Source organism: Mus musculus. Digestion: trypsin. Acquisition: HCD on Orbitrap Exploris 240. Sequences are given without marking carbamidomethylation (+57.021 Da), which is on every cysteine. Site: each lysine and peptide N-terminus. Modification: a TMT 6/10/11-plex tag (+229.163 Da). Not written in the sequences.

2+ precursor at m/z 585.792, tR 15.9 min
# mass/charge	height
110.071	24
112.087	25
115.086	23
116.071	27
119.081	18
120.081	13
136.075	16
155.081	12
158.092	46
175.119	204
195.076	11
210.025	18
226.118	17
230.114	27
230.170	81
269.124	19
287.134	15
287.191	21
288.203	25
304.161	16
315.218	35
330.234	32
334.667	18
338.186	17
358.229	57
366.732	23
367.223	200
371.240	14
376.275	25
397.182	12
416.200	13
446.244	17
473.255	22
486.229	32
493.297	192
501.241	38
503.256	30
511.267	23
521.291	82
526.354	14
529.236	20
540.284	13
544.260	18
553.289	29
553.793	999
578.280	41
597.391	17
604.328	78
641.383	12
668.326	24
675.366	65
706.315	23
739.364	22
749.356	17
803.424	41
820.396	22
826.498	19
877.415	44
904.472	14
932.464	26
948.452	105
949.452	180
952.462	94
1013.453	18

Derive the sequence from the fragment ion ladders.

Precursor record: m/z 585.792 | charge 2+ | neutral mass 1169.569 Da.

Take water plus a proton (19.018) as the start and read the y series from the C-terminus:
y1 175.119: +156.101 = R
y2 304.161: +129.042 = E
y4 503.256: +199.095 = tentatively A + Q, order unknown
Intact peptide (MH+) less the final y ion: 667.32 = a gap of unknown composition

Start at 1.007 (a proton) and follow the b series from the N-terminus:
b1 287.191: +286.184 = G with the terminal +229.16
b2 358.229: +71.038 = A
b3 521.291: +163.062 = Y
b4 668.326: +147.035 = M(+15.99)
b5 739.364: +71.038 = A
Subtract the last b ion from the whole peptide (MH+, less water): 413.20 = a gap of unknown composition

The complement of y 304.161 lies 128.06 from b 739.364: Q

Peptide matched to the spectrum: GAYM[Oxidation]AQER, computed mass 1169.570 Da.

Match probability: 99%
Ions assigned:
- 175.119: y1
- 304.161: y2
- 503.256: y4
- 287.191: b1
- 358.229: b2
- 521.291: b3
- 668.326: b4
- 739.364: b5
- 158.092: y1-NH3
- 287.134: y2-NH3
- 486.229: y4-NH3
- 749.356: y6-CH4SO
- 820.396: y7-CH4SO
- 604.328: b4-CH4SO
- 675.366: b5-CH4SO
- 803.424: b6-CH4SO
- 932.464: b7-CH4SO
- 330.234: a2
- 493.297: a3
- 553.793: precursor-CH4SO²⁺
- 112.087: R-NH3 immonium
- 136.075: Y immonium
- 230.170: intact tag